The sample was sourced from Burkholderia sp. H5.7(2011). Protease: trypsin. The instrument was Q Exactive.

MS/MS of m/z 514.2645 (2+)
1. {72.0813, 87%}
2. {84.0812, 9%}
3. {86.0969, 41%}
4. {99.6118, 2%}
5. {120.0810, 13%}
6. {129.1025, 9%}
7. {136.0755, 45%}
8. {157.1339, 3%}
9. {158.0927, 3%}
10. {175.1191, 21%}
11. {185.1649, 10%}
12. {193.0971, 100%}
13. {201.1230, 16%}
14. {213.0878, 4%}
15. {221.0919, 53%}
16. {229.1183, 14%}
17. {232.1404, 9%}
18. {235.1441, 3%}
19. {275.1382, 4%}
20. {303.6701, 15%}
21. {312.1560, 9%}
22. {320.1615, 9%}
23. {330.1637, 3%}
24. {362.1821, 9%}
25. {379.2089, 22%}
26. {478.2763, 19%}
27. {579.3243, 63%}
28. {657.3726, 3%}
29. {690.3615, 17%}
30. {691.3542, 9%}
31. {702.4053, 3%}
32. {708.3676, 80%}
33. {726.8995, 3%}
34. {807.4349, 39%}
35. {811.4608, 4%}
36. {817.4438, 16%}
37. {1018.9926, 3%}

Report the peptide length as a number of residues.
Peptide length = 9 residues.

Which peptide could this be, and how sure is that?
GYVETVFGR
Assignment confidence: near certain

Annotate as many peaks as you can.
- a2, 193.0971
- imm. V, 72.0813
- y6, 708.3676
- y5, 579.3243
- b2, 221.0919
- imm. Y, 136.0755
- y7, 807.4349
- y3, 379.2089
- y1, 175.1191
- y4, 478.2763
- y6-H2O, 690.3615
- int(TV), 201.1230
- int(VE), 229.1183
- imm. F, 120.0810
- int(VET-H2O), 312.1560
- b3, 320.1615
- y2, 232.1404
- y3-NH3, 362.1821
- int(VET), 330.1637
- y1-NH3, 158.0927

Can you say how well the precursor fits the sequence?
The calculated m/z equals 514.2640; accordingly, the error equals +1.0 ppm.

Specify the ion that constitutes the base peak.
The ion a2 accounts for m/z 193.0971: the first 2 residues (GY), charge 1+, minus CO.

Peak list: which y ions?
y1, y2, y3, y4, y5, y6 and y7.

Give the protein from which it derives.
DNA polymerase I (polA, A0AAQ0FBF8, Burkholderia cepacia), residues 802 to 810 (not unique: other genes encoding it, 1).